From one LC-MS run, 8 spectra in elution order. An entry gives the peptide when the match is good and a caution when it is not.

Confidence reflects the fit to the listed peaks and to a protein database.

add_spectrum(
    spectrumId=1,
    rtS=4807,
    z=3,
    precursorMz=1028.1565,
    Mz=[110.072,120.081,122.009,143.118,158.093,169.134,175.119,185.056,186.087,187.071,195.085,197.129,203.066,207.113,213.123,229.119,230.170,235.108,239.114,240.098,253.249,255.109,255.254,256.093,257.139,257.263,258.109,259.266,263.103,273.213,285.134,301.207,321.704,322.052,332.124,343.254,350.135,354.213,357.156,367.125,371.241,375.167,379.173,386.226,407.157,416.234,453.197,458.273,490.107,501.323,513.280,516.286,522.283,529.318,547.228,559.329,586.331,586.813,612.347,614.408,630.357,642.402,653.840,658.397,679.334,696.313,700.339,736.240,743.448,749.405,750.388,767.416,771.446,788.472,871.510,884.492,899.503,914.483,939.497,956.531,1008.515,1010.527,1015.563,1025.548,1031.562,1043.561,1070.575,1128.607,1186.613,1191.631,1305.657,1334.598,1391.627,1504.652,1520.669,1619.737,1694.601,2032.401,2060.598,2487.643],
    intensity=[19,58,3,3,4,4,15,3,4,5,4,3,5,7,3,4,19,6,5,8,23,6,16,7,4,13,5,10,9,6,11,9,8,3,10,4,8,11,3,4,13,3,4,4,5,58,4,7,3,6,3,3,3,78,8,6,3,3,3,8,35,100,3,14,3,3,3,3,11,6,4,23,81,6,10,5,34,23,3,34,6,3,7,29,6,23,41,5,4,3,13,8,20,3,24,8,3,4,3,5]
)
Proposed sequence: [+229.1629]-ADLLEQGSFDSAVEGC[+45.9877]DGVFHTASPVR
Conf.: 75%
Alternative assignments: [+229.1629]-ADLLEQGSFDSAVEGC[+45.9877]DGVFHATSPVR, probability 15%
The order of two neighbouring residues is in doubt.
Precursor neutral mass: 3081.448 Da
Peaks accounted for for the first candidate: [(110.072, "immonium H"), (120.081, "immonium F"), (158.093, "y1-NH3"), (169.134, "internal-PV-CO"), (175.119, "y1"), (185.056, "internal-DS-H2O"), (186.087, "internal-QG"), (187.071, "internal-EG"), (197.129, "internal-PV"), (203.066, "internal-DS"), (207.113, "internal-SF-CO"), (229.119, "internal-DL"), (230.170, "intact tag"), (235.108, "internal-SF"), (239.114, "internal-HT"), (240.098, "internal-EQ-H2O"), (257.139, "internal-FH-CO"), (258.109, "internal-EQ"), (263.103, "internal-FD"), (273.213, "a1"), (285.134, "internal-FH"), (301.207, "b1"), (322.052, "internal-GC[+45.9877]D"), (332.124, "internal-SFD-H2O"), (350.135, "internal-SFD"), (354.213, "y3-NH3"), (371.241, "y3"), (407.157, "internal-GSFD"), (416.234, "b2"), (458.273, "y4"), (501.323, "a3"), (529.318, "b3"), (612.347, "y6-H2O"), (614.408, "a4"), (630.357, "y6"), (642.402, "b4"), (696.313, "y13++"), (743.448, "a5"), (749.405, "y7-H2O"), (750.388, "y7-NH3"), (767.416, "y7"), (771.446, "b5"), (871.510, "a6"), (899.503, "b6"), (914.483, "y8"), (939.497, "b7-NH3"), (956.531, "b7"), (1015.563, "a8"), (1025.548, "b8-H2O"), (1043.561, "b8"), (1070.575, "y10"), (1305.657, "b10"), (1334.598, "y12"), (1391.627, "y13"), (1520.669, "y14"), (1619.737, "y15")]

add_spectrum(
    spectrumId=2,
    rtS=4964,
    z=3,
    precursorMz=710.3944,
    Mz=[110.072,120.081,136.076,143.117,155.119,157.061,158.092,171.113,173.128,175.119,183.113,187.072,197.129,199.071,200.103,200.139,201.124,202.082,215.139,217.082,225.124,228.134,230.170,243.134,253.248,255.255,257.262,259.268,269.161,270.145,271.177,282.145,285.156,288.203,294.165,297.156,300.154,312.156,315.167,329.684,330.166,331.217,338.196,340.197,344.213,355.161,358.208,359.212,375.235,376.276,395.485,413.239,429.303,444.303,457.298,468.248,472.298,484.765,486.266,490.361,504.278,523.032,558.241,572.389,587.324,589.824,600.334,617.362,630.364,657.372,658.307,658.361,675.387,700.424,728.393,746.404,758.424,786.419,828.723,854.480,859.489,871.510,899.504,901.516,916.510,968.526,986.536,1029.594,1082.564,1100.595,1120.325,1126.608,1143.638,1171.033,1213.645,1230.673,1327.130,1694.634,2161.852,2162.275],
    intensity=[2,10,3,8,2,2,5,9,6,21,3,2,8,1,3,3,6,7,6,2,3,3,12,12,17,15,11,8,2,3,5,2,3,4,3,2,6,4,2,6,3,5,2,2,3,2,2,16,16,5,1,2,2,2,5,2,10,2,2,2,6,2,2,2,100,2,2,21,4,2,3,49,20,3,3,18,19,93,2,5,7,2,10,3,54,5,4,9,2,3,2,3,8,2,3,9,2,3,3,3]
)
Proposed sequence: [TMT6plex]-ELDAQISNLGLELESLR
Conf.: 99%
Precursor error: +1.7 ppm; Precursor neutral mass: 2128.161 Da
Peaks accounted for: [(143.117, "internal-LG-CO"), (158.092, "y1-NH3"), (171.113, "internal-LG"), (173.128, "internal-IS-CO"), (175.119, "y1"), (183.113, "internal-IS-H2O"), (187.072, "internal-DA"), (199.071, "internal-ES-H2O"), (200.103, "internal-AQ"), (200.139, "internal-NL-CO"), (201.124, "internal-IS"), (202.082, "internal-SN"), (215.139, "internal-LE-CO"), (217.082, "internal-ES"), (225.124, "internal-LE-H2O"), (228.134, "internal-NL"), (230.170, "intact tag"), (243.134, "internal-LE"), (271.177, "y2-NH3"), (285.156, "internal-NLG"), (288.203, "y2"), (297.156, "internal-ISN-H2O"), (300.154, "internal-LDA"), (312.156, "internal-LES-H2O"), (315.167, "internal-ISN"), (330.166, "internal-LES"), (331.217, "a1"), (358.208, "y3-NH3"), (359.212, "b1"), (375.235, "y3"), (413.239, "internal-LGLE"), (444.303, "a2"), (472.298, "b2"), (486.266, "y4-H2O"), (504.278, "y4"), (587.324, "b3"), (600.334, "y5-NH3"), (617.362, "y5"), (630.364, "a4"), (658.361, "b4"), (728.393, "y6-H2O"), (746.404, "y6"), (758.424, "a5"), (786.419, "b5"), (859.489, "y7"), (871.510, "a6"), (899.504, "b6"), (916.510, "y8"), (968.526, "b7-H2O"), (986.536, "b7"), (1029.594, "y9"), (1082.564, "b8-H2O"), (1126.608, "y10-NH3"), (1143.638, "y10"), (1230.673, "y11")]

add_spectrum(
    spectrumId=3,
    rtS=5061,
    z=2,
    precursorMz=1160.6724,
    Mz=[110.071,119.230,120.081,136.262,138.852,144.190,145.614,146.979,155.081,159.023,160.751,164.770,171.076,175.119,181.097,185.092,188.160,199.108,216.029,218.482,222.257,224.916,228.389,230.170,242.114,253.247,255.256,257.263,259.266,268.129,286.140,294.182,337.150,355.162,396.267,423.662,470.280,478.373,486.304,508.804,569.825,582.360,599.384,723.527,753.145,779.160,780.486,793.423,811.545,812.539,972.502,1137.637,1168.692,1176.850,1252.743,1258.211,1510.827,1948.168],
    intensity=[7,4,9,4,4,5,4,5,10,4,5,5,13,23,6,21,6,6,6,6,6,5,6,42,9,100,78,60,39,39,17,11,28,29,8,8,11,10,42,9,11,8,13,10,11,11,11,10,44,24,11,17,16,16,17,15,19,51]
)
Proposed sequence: [Acetyl]-TAASPPLK[TMT6plex]DELDIVIPTIR
Conf.: 90%
Precursor error: +2.2 ppm; Precursor neutral mass: 2319.330 Da
Peaks accounted for: [(175.119, "y1"), (230.170, "intact tag"), (268.129, "b3-H2O"), (286.140, "b3"), (355.162, "b4-H2O"), (486.304, "y4"), (582.360, "y5-NH3"), (599.384, "y5"), (780.486, "internal-PPLK[TMT6plex]D"), (811.545, "y7"), (1168.692, "y10"), (1948.168, "y15")]

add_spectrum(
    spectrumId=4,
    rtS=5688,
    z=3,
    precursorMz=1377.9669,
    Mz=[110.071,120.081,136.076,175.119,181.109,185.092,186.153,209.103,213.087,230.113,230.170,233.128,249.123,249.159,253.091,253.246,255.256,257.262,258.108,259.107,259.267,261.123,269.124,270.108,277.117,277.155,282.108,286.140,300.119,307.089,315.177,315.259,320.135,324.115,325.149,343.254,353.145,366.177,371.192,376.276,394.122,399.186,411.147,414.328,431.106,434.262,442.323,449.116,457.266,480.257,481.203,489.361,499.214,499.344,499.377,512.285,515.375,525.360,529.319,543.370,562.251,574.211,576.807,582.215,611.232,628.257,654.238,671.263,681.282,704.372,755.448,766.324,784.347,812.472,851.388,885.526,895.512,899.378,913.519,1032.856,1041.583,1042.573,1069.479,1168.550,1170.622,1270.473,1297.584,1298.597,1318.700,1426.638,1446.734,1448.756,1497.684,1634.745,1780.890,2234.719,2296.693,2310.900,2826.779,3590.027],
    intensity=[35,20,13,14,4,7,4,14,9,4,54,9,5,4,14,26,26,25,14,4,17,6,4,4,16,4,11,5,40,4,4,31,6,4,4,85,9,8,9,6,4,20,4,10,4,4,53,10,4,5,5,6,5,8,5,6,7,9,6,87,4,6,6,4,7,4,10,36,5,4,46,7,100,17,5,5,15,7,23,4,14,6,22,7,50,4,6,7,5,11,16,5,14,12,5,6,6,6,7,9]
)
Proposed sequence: [+229.1629]-LVTPDGTQEFEC[+45.9877]PSDVYILDHAEEVGIDLPYSC[+45.9877]R
Conf.: 90%
Precursor neutral mass: 4130.879 Da
Peaks accounted for: [(110.071, "immonium H"), (120.081, "immonium F"), (136.076, "immonium Y"), (175.119, "y1"), (181.109, "internal-HA-CO"), (185.092, "internal-PS"), (209.103, "internal-HA"), (213.087, "internal-PD"), (230.113, "internal-TQ"), (230.170, "intact tag"), (233.128, "internal-PY-CO"), (249.123, "internal-EF-CO"), (249.159, "internal-YI-CO"), (253.091, "internal-DH"), (258.108, "internal-QE"), (259.107, "internal-EF-H2O"), (261.123, "internal-PY"), (270.108, "internal-PDG"), (277.117, "internal-EF"), (277.155, "internal-YI"), (282.108, "internal-PSD-H2O"), (286.140, "internal-EVG"), (300.119, "internal-PSD"), (307.089, "y2-NH3"), (315.259, "a1"), (324.115, "y2"), (343.254, "b1"), (366.177, "internal-LDH"), (394.122, "y3-NH3"), (399.186, "internal-PSDV"), (411.147, "y3"), (414.328, "a2"), (442.323, "b2"), (449.116, "internal-C[+45.9877]PSD"), (499.214, "internal-PDGTQ"), (515.375, "a3"), (525.360, "b3-H2O"), (543.370, "b3"), (562.251, "internal-PSDVY"), (574.211, "y4"), (628.257, "internal-PDGTQE"), (654.238, "y5-NH3"), (671.263, "y5"), (755.448, "b5"), (784.347, "y6"), (812.472, "b6"), (885.526, "a7"), (895.512, "b7-H2O"), (899.378, "y7"), (913.519, "b7"), (1041.583, "b8"), (1069.479, "y9"), (1168.550, "y10"), (1170.622, "b9"), (1297.584, "y11"), (1298.597, "y11 isotope"), (1426.638, "y12"), (1446.734, "b11"), (1497.684, "y13")]

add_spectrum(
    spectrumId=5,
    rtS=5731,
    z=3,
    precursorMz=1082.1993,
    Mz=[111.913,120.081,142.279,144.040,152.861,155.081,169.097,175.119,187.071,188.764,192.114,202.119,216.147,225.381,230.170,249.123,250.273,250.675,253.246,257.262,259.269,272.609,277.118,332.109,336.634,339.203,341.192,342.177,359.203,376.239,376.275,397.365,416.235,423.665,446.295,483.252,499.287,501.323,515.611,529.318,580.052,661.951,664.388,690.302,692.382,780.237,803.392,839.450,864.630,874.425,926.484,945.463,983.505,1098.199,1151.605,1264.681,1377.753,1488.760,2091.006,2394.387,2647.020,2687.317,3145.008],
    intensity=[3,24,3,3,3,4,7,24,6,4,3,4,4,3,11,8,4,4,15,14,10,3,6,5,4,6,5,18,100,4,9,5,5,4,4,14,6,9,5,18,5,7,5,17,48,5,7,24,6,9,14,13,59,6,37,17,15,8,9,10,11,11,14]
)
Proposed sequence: [TMT6plex]-EGLYFSGPALIFEGEEAM[Oxidation]IAAISEDPSR
Conf.: 99%
Precursor error: -2.7 ppm; Precursor neutral mass: 3243.576 Da
Peaks accounted for: [(120.081, "immonium F"), (155.081, "internal-GP"), (169.097, "internal-PA"), (175.119, "y1"), (187.071, "internal-EG"), (230.170, "intact tag"), (249.123, "internal-FE-CO"), (277.118, "internal-FE"), (332.109, "internal-SED"), (339.203, "internal-GPAL"), (341.192, "y3-H2O"), (342.177, "y3-NH3"), (359.203, "y3"), (416.235, "b2"), (501.323, "a3"), (529.318, "b3"), (664.388, "a4"), (690.302, "y6"), (692.382, "b4"), (803.392, "y7"), (839.450, "b5"), (874.425, "y8"), (926.484, "b6"), (945.463, "y9"), (983.505, "b7"), (1151.605, "b9"), (1264.681, "b10"), (1377.753, "b11")]

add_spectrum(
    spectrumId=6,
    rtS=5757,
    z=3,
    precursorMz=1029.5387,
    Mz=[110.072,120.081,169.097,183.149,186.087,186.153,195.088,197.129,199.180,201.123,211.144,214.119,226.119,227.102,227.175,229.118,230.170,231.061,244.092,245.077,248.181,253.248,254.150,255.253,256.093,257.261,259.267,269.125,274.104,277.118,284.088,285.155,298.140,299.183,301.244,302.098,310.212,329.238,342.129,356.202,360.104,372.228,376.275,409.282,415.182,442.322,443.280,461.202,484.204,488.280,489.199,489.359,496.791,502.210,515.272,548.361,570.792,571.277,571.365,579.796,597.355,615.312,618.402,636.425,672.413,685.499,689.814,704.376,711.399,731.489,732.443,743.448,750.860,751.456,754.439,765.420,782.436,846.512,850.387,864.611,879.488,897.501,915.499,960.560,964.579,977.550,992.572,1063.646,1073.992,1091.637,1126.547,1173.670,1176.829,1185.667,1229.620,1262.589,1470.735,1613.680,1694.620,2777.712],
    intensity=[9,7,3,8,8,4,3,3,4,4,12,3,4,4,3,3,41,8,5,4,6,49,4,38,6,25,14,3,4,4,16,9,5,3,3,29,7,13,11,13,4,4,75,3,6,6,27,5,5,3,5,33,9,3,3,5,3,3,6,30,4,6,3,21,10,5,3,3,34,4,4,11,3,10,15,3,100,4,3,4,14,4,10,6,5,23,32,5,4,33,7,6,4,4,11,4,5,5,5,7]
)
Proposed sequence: [+229.1629]-VNPGNAPLVVGQLLDDEC[+45.9877]PEDFIK[+229.1629]
Conf.: 90%
Precursor neutral mass: 3085.594 Da
Peaks accounted for: [(120.081, "immonium F"), (169.097, "internal-AP"), (183.149, "internal-PL-CO"), (186.087, "internal-NA"), (199.180, "internal-LL-CO"), (201.123, "internal-LD-CO"), (211.144, "internal-PL"), (227.102, "internal-PE"), (227.175, "internal-LL"), (229.118, "internal-LD"), (230.170, "intact tag"), (231.061, "internal-DD"), (245.077, "internal-DE"), (269.125, "internal-NPG"), (285.155, "internal-VGQ"), (301.244, "a1"), (310.212, "internal-PLV"), (329.238, "b1"), (342.129, "internal-PED"), (360.104, "internal-DDE"), (376.275, "y1"), (409.282, "internal-PLVV"), (443.280, "b2"), (489.199, "internal-PEDF"), (489.359, "y2"), (597.355, "b4"), (636.425, "y3"), (711.399, "b5"), (751.456, "y4"), (754.439, "a6"), (782.436, "b6"), (879.488, "b7"), (964.579, "a8"), (977.550, "y6"), (992.572, "b8"), (1063.646, "a9"), (1091.637, "b9"), (1126.547, "y7")]
Another precursor seems to contribute: [TMT6plex]-IVETAGDNEALLFEALNVNDEILK[TMT6plex], 3+, precursor 1030.23. Ions: b2 442.322, b3 571.365, b4 672.413, y4 731.489, b5 743.448, y5 846.512, b7 915.499, y6 960.560, y8 1173.670, b10 1229.620

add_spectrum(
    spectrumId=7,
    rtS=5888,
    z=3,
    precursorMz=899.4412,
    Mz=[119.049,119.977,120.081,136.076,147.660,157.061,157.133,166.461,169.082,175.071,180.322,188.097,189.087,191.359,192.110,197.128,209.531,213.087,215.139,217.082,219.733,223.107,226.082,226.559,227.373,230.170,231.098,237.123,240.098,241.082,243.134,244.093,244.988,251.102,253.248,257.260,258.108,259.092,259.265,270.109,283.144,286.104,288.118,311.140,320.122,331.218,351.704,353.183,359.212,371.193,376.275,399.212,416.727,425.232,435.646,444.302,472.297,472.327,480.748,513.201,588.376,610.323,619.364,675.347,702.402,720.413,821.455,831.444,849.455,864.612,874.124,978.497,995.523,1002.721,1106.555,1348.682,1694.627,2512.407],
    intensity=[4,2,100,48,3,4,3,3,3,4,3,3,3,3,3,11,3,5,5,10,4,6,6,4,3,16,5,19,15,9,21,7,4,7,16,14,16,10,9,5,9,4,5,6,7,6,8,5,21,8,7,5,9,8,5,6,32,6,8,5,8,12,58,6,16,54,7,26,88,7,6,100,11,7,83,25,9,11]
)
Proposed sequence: [TMT6plex]-ELFTEEQLEILADTSSSSSYFA
Conf.: 90%
Precursor error: +2.3 ppm; Precursor neutral mass: 2695.302 Da
Peaks accounted for: [(120.081, "immonium F"), (136.076, "immonium Y"), (157.061, "internal-SS-H2O"), (175.071, "internal-SS"), (189.087, "internal-TS"), (213.087, "internal-TE-H2O"), (215.139, "internal-LE-CO"), (217.082, "internal-DT"), (223.107, "internal-SY-CO"), (230.170, "intact tag"), (231.098, "internal-TE"), (237.123, "y2"), (240.098, "internal-EQ-H2O"), (241.082, "internal-EE-H2O"), (243.134, "internal-LE"), (251.102, "internal-SY"), (258.108, "internal-EQ"), (259.092, "internal-EE"), (270.109, "internal-ADT-H2O"), (283.144, "internal-YF-CO"), (288.118, "internal-ADT"), (311.140, "internal-YF"), (331.218, "a1"), (353.183, "internal-EQL-H2O"), (359.212, "b1"), (371.193, "internal-EQL"), (444.302, "a2"), (472.297, "b2"), (619.364, "b3"), (702.402, "b4-H2O"), (720.413, "b4"), (821.455, "a5"), (831.444, "b5-H2O"), (849.455, "b5"), (978.497, "b6"), (1106.555, "b7"), (1348.682, "b9")]

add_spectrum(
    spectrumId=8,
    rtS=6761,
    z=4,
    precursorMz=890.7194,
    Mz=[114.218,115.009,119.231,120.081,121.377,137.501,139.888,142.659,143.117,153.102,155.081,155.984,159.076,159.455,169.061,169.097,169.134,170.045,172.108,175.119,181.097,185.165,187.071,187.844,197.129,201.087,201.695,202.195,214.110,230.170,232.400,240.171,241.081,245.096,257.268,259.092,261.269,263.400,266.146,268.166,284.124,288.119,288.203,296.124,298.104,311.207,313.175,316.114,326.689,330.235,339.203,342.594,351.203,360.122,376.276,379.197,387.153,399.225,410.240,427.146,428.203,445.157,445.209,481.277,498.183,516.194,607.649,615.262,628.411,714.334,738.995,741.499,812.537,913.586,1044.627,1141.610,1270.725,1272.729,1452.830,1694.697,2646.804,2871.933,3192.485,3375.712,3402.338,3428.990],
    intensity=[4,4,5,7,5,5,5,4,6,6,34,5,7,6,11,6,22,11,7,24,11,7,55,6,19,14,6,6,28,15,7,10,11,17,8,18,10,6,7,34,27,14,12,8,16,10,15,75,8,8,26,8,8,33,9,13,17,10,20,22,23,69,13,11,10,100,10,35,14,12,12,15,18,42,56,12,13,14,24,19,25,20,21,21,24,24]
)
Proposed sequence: [Acetyl]-SGEEAVVVAEPVAAAAPGIPGEPM[Oxidation]DIMTALQLVLR
Conf.: 90%
Precursor error: +4.8 ppm; Precursor neutral mass: 3558.848 Da
Peaks accounted for: [(155.081, "internal-PG"), (159.076, "a2"), (169.061, "b2-H2O"), (169.097, "internal-AP"), (169.134, "internal-PV-CO"), (175.119, "y1"), (187.071, "b2"), (197.129, "internal-PV"), (201.087, "internal-EA"), (241.081, "internal-EE-H2O"), (245.096, "internal-PM[Oxidation]"), (259.092, "internal-EE"), (268.166, "internal-PVA"), (284.124, "internal-PGE"), (288.119, "a3"), (288.203, "y2"), (298.104, "b3-H2O"), (316.114, "b3"), (339.203, "internal-PVAA"), (360.122, "internal-PM[Oxidation]D"), (387.153, "internal-GEEA"), (399.225, "internal-EAVV"), (410.240, "internal-PVAAA"), (427.146, "b4-H2O"), (445.157, "b4"), (481.277, "internal-PVAAAA"), (498.183, "b5-H2O"), (516.194, "b5"), (615.262, "b6"), (628.411, "y5"), (714.334, "b7"), (741.499, "y6"), (812.537, "y7"), (913.586, "y8"), (1044.627, "y9"), (1272.729, "y11"), (1452.830, "y13-CH4SO")]

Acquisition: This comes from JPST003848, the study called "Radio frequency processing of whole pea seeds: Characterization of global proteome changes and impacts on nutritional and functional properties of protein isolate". Material from Lathyrus oleraceus subsp. oleraceus was analysed. The sample: material: seed protein isolate. The protease used was trypsin. Instrument: Q Exactive.